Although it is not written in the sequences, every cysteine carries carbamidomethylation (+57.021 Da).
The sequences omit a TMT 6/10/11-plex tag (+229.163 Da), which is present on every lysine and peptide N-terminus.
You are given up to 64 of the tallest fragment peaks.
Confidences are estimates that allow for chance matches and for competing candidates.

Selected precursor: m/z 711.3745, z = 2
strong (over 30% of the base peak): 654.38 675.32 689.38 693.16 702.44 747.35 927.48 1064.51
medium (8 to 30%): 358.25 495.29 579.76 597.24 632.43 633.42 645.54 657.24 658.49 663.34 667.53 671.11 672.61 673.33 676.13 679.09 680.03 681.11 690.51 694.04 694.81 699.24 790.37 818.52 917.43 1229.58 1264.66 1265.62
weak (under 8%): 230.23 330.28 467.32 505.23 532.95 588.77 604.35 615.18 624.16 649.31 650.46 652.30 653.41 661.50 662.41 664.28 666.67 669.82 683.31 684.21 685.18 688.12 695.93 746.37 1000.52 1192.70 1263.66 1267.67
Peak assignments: 505.23 is y5; 675.32 is y7; 790.37 is y8; 927.48 is y9; 1064.51 is y10; 532.95 is y10 2+; 358.25 is b1; 495.29 is b2; 632.43 is b3; 747.35 is b4; 818.52 is b5; 917.43 is b6; 588.77 is b9 2+; 1000.52 is b7-H2O; 1229.58 is b10-H2O; 330.28 is a1; 467.32 is a2; 702.44 is prec-H2O 2+; 676.13 is y7 isotope
Candidate peptides: {"QHHDAVTGTAR": "firm, 99%"}
Elemental formula: C56[13C]4H97N20[15N]O19
Calculated mass: 1420.7374 Da
Cleavages seen: 7 of 10
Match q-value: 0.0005
Taxon: Rattus norvegicus
Precursor neutral mass: 1420.734 Da
Cleavage: one end was not made by the enzyme

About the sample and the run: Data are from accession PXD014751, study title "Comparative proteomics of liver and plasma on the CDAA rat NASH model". Species: Rattus norvegicus. Conditions of this sample: strain: Han Wistar (RjHan:WI); time: 12 weeks on diet; diet: CDAA and CSAA animals mixed in one TMT plex. Digestion enzyme: trypsin. Tandem mass spectra were obtained on Orbitrap Fusion Lumos by means of CID fragmentation. MS2 resolution: low (0.5 m/z tolerance).